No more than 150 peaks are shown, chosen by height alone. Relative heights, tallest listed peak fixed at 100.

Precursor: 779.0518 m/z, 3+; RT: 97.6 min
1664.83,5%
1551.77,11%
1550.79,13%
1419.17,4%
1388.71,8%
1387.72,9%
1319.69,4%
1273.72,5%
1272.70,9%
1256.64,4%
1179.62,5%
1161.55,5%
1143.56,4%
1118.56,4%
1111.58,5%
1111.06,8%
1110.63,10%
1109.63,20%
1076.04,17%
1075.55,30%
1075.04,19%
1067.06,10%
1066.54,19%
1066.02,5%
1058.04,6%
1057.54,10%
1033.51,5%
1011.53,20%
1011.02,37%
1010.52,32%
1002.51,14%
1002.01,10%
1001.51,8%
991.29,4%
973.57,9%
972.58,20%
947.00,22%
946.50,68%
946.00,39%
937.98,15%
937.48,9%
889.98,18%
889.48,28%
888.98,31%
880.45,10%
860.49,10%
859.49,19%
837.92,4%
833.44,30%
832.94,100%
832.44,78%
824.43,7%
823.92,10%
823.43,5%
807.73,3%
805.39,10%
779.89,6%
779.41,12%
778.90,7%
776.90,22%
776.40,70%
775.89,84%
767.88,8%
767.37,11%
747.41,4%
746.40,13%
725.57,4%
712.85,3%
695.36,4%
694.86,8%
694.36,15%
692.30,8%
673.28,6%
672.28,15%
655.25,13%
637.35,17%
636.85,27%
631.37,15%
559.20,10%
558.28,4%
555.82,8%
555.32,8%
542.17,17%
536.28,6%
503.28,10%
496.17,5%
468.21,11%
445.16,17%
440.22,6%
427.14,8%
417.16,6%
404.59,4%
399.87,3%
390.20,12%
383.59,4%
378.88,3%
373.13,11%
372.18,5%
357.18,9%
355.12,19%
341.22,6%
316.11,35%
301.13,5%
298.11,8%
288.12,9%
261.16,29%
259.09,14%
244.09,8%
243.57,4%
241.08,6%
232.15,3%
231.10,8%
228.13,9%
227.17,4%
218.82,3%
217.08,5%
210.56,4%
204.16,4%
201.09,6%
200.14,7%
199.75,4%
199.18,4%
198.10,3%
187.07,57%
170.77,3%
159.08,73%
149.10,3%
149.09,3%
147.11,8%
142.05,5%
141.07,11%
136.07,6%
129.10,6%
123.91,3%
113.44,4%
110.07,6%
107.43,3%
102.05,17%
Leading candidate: N[+0.9840]AEENLIYDYHLIDKLENK, 0.99
Calculated mass: 2334.1380 Da
Precursor mass error: -1.9 ppm
Intensity explained: 84%
Bonds covered: 17 of 18
Protein: Transcobalamin-1 (TCN1, P20061)
Residues: 107-125
Order not shown by the fragments: N1-A2
Annotated peaks:
immonium E: 102.05
immonium H: 110.07
y1-H2O: 129.10
immonium Y: 136.07
y1: 147.11
a2: 159.08
b2: 187.07
internal LI-CO: 199.18
internal NL-CO: 200.14
internal AE: 201.09
internal LI: 227.17
internal NL: 228.13
internal EE-CO: 231.10
internal EE-H2O: 241.08
internal EN: 244.09
internal EE: 259.09
y2: 261.16
a3: 288.12
b3-H2O: 298.11
internal YH: 301.13
b3: 316.11
internal NLI: 341.22
internal EEN-H2O: 355.12
internal ENL: 357.18
y3-H2O: 372.18
internal EEN: 373.13
y3: 390.20
a4: 417.16
b4-H2O: 427.14
b4: 445.16
y4: 503.28
b5-NH3: 542.17
y9 2+: 555.32
y9 2+ 13C: 555.82
b5: 559.20
y5: 631.37
y10 2+: 636.85
y10 2+ 13C: 637.35
b6-NH3: 655.25
b6: 672.28
b6 13C: 673.28
y11 2+: 694.36
y11 2+ 13C: 694.86
y6: 746.40
y6 13C: 747.41
y12-NH3 2+: 767.37
y12-NH3 2+ 13C: 767.88
y12 2+: 775.89
y12 2+ 13C: 776.40
y12 2+ 13C2: 776.90
y13-H2O 2+: 823.43
y13-NH3 2+: 823.92
y13-NH3 2+ 13C: 824.43
y13 2+: 832.44
y13 2+ 13C: 832.94
y13 2+ 13C2: 833.44
y7: 859.49
y7 13C: 860.49
y14-NH3 2+: 880.45
y14 2+: 888.98
y14 2+ 13C: 889.48
y14 2+ 13C2: 889.98
y15-NH3 2+: 937.48
y15-NH3 2+ 13C: 937.98
y15 2+: 946.00
y15 2+ 13C: 946.50
y15 2+ 13C2: 947.00
y8: 972.58
y8 13C: 973.57
y16-H2O 2+: 1001.51
y16-H2O 2+ 13C: 1002.01
y16-H2O 2+ 13C2: 1002.51
y16 2+: 1010.52
y16 2+ 13C: 1011.02
y16 2+ 13C2: 1011.53
y17-NH3 2+: 1066.54
y17 2+: 1075.04
y17 2+ 13C: 1075.55
y17 2+ 13C2: 1076.04
y9: 1109.63
y10: 1272.70
y11: 1387.72
y12: 1550.79

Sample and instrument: The sample was obtained from Homo sapiens. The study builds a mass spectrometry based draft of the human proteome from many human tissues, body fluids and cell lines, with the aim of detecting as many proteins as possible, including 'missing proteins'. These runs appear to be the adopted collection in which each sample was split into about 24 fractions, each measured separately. The digesting enzyme was trypsin. Fragmentation was carried out by HCD.